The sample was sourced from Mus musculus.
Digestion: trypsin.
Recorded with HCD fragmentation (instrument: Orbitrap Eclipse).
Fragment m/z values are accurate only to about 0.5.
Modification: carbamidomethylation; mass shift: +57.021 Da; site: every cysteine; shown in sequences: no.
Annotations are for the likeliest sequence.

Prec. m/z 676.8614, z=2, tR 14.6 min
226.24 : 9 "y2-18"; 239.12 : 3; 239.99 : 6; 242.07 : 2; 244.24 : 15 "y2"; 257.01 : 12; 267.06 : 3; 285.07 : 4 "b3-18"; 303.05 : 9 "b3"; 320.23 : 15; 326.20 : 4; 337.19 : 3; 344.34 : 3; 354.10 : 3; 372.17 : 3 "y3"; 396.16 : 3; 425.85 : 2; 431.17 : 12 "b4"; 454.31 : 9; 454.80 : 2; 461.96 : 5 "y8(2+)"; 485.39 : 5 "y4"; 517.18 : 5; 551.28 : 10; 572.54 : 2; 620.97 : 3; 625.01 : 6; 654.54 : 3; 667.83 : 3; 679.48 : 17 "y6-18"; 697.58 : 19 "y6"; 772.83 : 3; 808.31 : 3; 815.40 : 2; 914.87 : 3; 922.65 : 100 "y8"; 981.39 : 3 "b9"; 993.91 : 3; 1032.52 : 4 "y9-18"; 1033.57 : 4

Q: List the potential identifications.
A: SSQQPQPDLKPK - firm, 99%

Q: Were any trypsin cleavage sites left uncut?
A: Zero.

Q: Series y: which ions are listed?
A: y2, y3, y4, y6 and y8.